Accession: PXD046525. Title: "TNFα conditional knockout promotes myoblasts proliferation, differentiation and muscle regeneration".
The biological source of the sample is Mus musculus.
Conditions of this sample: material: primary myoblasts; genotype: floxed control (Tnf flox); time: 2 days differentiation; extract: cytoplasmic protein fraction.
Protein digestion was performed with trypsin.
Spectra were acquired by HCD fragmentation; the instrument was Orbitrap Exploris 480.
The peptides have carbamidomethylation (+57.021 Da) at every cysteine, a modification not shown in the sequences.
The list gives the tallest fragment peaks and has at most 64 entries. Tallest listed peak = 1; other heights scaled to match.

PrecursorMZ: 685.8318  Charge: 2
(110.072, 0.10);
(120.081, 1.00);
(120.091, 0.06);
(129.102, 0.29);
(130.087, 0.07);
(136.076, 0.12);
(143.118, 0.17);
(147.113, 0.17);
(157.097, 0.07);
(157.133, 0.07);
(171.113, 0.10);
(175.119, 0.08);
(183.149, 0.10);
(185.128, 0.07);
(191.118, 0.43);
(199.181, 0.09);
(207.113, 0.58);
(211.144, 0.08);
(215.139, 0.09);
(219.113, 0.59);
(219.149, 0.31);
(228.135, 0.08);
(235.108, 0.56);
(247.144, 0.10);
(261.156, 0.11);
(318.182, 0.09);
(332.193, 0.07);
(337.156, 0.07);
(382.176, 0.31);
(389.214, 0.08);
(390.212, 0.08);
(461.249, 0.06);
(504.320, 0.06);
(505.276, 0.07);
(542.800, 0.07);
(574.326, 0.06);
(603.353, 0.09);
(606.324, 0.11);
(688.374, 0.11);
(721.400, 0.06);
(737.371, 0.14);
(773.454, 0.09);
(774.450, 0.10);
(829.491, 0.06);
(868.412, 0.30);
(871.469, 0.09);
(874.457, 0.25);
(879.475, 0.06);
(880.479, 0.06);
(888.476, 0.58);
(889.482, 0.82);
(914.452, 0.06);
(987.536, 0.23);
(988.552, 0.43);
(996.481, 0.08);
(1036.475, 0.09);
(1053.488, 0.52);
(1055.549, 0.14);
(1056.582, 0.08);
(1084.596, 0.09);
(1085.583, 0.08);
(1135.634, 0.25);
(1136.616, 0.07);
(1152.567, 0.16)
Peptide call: AFVGQMMTMLNK (90%)
Modified residues: none; Molecular formula: C59H99N15O16S3; Calculated monoisotopic mass: 1369.6556 Da; Matched intensity: 36%; Cleavages seen: 9 of 11; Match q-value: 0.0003; From protein: Protein MON2 homolog (Mon2, Q80TL7); Species: Mus musculus
Ion assignments:
147.11	y1
261.16	y2
505.28	y4
606.32	y5
737.37	y6
868.41	y7
996.48	y8
1053.49	y9
1152.57	y10
219.11	b2
318.18	b3
129.10	y1-H2O
130.09	y1-NH3
1036.48	y9-NH3
191.12	a2
120.08	Imm-F